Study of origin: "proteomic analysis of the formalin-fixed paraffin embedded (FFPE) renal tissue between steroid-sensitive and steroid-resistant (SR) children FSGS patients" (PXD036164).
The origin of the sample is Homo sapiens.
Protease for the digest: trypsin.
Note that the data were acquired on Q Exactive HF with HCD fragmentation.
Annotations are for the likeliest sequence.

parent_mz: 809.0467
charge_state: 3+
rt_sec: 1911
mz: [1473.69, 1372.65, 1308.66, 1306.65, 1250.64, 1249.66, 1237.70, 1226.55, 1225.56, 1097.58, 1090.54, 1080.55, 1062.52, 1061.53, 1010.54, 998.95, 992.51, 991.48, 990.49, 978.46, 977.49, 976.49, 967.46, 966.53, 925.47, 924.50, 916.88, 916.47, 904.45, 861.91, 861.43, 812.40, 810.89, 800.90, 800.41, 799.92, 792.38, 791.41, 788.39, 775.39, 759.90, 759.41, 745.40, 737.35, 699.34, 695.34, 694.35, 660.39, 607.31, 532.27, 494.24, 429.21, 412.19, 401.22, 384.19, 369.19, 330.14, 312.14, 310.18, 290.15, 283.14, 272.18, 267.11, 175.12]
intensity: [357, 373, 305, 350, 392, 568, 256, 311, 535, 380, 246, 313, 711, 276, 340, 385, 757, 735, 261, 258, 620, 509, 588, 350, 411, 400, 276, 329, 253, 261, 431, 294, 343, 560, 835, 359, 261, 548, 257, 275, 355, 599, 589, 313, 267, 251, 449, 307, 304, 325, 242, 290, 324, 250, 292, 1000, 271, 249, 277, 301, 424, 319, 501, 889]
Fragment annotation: 175.12 y1 +R | 290.15 y2 +N(deam) | 532.27 y4 +LE | 775.39 y6 +DK | 904.45 y7 +E | 991.48 y8 +S | 1062.52 y9 +A | 1225.56 y10 +Y | 1372.65 y11 +F | 1473.69 y12 +T | 737.35 y12^2 | 810.89 y13^2 +F | 998.95 y16^2 +M(ox)QT | 330.14 b4 | 429.21 b5 +V | 412.19 b5-NH3 | 401.22 a5
Assignment: AGSNVM(ox)QTFTFYASEDKLEN(deam)R [firm, 99%]
Chemical formula: C104H157N27O38S
Precursor error: +11.5 ppm
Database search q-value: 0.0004